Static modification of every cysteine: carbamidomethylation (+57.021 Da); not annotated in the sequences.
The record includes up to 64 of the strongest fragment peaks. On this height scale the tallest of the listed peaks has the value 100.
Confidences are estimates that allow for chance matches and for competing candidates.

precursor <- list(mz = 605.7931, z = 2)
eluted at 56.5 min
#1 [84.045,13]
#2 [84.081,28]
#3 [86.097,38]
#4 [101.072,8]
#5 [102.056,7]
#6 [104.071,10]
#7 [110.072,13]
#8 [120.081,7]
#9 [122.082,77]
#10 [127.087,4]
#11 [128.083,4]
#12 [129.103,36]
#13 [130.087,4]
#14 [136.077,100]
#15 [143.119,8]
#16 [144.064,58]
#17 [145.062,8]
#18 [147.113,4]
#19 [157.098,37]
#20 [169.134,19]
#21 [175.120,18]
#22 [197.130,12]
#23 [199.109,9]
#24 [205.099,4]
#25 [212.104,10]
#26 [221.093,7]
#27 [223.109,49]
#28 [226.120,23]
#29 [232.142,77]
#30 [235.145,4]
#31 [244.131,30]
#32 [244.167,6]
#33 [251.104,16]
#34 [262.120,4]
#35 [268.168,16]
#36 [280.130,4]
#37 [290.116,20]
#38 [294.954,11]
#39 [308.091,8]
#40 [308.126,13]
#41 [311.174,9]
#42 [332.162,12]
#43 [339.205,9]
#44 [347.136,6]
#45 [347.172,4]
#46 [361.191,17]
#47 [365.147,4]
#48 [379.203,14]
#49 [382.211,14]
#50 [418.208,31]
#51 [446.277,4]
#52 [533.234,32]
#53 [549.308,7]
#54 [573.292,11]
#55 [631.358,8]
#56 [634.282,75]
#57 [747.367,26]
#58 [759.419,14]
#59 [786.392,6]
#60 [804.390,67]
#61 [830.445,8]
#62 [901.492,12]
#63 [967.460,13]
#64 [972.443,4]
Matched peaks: 175.120 = y1; 232.142 = y2; 347.172 = y3; 418.208 = y4; 533.234 = y5; 634.282 = y6; 747.367 = y7; 804.390 = y8; 967.460 = y9; 157.098 = b2; 244.131 = b3; 226.120 = b3-H2O; 129.103 = a2; 145.062 = internal-GS; 221.093 = internal-YG; 223.109 = internal-SY-CO; 251.104 = internal-SY; 290.116 = internal-GSY-H2O; 308.126 = internal-GSY; 365.147 = internal-GSYG; 86.097 = imm L/I; 136.077 = imm Y
Sequence: VGSYGLTDADGR
Confidence: 99%
Monoisotopic mass: 1209.5626 Da; Error: +7.5 ppm; Explained intensity: 59%; Bond coverage: 10 of 11

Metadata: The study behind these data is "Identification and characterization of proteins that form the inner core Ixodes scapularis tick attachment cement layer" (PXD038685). Species listed for the study: Ixodes scapularis and Oryctolagus cuniculus. Conditions of this sample: extract: urea protein extract, trypsin digest. Digestion was done with trypsin. Spectrometer: Q Exactive HF.